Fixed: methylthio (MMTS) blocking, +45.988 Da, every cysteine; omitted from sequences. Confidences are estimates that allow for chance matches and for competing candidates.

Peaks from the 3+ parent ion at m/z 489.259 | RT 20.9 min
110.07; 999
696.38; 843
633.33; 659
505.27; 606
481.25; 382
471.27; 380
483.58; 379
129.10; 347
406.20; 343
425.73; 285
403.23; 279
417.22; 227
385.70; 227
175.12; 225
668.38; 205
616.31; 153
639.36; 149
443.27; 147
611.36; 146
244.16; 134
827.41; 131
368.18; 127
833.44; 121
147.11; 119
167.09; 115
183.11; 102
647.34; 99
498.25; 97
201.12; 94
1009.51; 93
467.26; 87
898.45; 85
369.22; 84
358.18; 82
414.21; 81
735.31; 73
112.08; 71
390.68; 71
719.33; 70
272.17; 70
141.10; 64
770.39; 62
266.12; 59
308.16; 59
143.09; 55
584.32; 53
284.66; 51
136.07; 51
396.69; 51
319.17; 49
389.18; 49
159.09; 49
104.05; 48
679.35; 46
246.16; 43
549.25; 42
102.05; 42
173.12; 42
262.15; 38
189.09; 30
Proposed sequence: RGGSLPAGHQVSGSR
Chance of being right: 0.99
Other possibilities: nothing close
Modifications: none | Formula: C59H100N24O20 | Bonds covered: 11 of 14 | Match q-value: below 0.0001 | Neutral mass: 1464.755 Da | Residues the ladder does not order: R1-S4
Peak labels:
110.07 → imm(H)
175.12 → y1
183.11 → internal-SL-H2O
201.12 → internal-SL
262.15 → y2
266.12 → internal-HQ
284.66 → b6++
308.16 → y6-H2O++
319.17 → y3
358.18 → b4
385.70 → y7++
389.18 → y4-NH3
406.20 → y4
414.21 → y8++
417.22 → b9++
443.27 → a5
471.27 → b5
481.25 → b10++
483.58 → precursor-NH3+++
498.25 → y10++
505.27 → y5
611.36 → a7
616.31 → y6-NH3
633.33 → y6
639.36 → b7
668.38 → a8
679.35 → b8-NH3
696.38 → b8
770.39 → y7
827.41 → y8
833.44 → b9
898.45 → y9

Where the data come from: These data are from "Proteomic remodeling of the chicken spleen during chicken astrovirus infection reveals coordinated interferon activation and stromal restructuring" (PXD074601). The sample comes from Gallus gallus. Experimental condition: strain: specific-pathogen-free White Leghorn; material: spleen; time: 4 days post-infection. The proteins had been digested by trypsin. Acquired on Q Exactive.